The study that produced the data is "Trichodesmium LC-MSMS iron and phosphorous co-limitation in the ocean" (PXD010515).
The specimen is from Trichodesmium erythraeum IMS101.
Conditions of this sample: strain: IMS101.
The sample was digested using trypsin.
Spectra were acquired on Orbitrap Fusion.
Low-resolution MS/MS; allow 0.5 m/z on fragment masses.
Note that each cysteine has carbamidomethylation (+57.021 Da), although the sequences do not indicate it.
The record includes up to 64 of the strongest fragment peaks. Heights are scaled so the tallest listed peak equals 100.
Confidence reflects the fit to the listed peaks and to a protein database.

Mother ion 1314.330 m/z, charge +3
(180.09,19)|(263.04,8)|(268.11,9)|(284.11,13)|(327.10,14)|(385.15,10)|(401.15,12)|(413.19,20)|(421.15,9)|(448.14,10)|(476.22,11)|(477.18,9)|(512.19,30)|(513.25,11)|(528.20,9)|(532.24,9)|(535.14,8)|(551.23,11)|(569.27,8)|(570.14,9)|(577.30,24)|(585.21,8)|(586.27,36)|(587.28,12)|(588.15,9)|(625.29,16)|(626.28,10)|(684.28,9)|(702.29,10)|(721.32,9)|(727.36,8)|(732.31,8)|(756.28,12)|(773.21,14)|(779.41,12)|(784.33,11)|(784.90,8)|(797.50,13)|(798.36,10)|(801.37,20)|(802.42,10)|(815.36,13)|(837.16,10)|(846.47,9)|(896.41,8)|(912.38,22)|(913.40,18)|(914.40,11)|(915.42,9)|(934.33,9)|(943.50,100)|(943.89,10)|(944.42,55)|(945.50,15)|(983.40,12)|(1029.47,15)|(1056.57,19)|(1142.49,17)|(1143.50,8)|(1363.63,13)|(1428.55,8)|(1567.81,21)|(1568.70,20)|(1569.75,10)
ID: LHSGNYEIDLGDLTLM(+15.99)DGQIATPGEEVIPGLVTSELK (confidence 90%)
Formula: C172H278N42O61S; Share of listed intensity explained: 33%; Bond coverage: 9 of 36; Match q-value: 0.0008; Source protein: DNA-directed RNA polymerase subunit beta' (rpoC2, Q110H3); Protein's organism: Trichodesmium erythraeum; Measured neutral mass: 3939.968 Da; Stretches of unproven order: L1-E7, I8-D9, G11-T22, P23-V27, G30-V32, S34-K37
Peak labels:
* 401.15 = b7²⁺
* 476.22 = y4
* 577.30 = y5
* 784.33 = b7-NH3 or y15²⁺
* 801.37 = b7
* 802.42 = b7 13C
* 846.47 = y8
* 896.41 = b8-H2O
* 943.50 = y9
* 1029.47 = b9
* 1056.57 = y10
* 1142.49 = b10
* 1143.50 = b10 13C
* 1567.81 = y15
* 1568.70 = y15 13C